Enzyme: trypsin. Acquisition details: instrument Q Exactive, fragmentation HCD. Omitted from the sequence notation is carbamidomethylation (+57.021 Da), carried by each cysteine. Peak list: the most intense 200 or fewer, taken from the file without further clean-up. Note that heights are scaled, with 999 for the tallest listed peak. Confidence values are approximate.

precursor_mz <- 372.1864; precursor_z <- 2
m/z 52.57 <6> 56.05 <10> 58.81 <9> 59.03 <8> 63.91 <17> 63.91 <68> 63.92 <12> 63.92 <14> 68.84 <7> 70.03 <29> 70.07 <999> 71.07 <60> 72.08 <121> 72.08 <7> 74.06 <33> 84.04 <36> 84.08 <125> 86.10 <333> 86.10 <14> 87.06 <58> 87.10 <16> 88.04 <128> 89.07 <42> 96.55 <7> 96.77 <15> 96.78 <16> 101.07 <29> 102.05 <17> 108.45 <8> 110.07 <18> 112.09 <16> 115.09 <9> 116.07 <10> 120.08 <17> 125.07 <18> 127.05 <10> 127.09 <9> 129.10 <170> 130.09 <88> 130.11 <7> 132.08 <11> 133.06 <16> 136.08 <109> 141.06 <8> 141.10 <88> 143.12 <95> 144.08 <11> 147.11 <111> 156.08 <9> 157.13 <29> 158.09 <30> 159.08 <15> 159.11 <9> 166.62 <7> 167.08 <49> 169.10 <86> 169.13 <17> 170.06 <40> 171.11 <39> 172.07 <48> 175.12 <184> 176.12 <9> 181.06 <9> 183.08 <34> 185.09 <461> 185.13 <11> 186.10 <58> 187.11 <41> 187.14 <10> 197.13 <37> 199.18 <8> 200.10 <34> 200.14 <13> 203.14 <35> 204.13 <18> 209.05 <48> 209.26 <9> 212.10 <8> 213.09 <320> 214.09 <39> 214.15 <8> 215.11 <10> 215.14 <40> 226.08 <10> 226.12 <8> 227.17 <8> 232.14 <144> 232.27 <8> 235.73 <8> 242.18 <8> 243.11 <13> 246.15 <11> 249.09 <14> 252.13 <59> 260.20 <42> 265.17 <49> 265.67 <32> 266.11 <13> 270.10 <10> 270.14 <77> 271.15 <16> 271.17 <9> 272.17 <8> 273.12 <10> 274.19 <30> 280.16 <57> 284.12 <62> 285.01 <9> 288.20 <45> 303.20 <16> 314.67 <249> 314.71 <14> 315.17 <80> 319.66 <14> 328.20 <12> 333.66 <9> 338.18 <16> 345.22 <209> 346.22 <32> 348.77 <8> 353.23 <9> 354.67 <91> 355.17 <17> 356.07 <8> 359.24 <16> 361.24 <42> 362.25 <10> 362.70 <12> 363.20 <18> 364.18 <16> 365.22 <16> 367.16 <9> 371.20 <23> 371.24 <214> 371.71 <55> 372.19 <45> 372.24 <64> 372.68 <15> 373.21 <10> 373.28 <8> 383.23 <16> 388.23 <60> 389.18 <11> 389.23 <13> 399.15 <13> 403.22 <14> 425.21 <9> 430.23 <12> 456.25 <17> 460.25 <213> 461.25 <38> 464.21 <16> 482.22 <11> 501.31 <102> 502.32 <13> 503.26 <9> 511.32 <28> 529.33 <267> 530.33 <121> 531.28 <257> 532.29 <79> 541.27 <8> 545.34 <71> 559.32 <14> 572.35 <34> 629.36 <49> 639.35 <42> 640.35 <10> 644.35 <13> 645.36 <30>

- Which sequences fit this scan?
  DPADIGR
P(correct): 0.98
Competing matches: none

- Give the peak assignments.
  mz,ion
70.07,imm P
71.07,imm P iso1
86.10,imm L/I
87.10,imm L/I iso1
88.04,a1
112.09,imm R-NH3
141.10,internal PA-CO
143.12,internal IG-CO
158.09,y1-NH3
169.10,internal PA
171.11,internal IG
175.12,y1
176.12,y1 iso1
185.09,a2
186.10,a2 iso1
213.09,b2
214.09,b2 iso1
215.11,y2-NH3
232.14,y2
266.11,b3-H2O
284.12,b3
314.67,y6++
315.17,y6++ iso1
328.20,y3-NH3
345.22,y3
346.22,y3 iso1
399.15,b4
460.25,y4
461.25,y4 iso1
531.28,y5
532.29,y5 iso1

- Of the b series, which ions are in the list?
  b2, b3 and b4.

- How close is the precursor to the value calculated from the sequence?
  The error is -3.7 ppm, given a calculated m/z of 372.1878.

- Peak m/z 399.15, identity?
  The signal at m/z 399.15 is annotated b4: the first 4 residues (DPAD), charge 1+.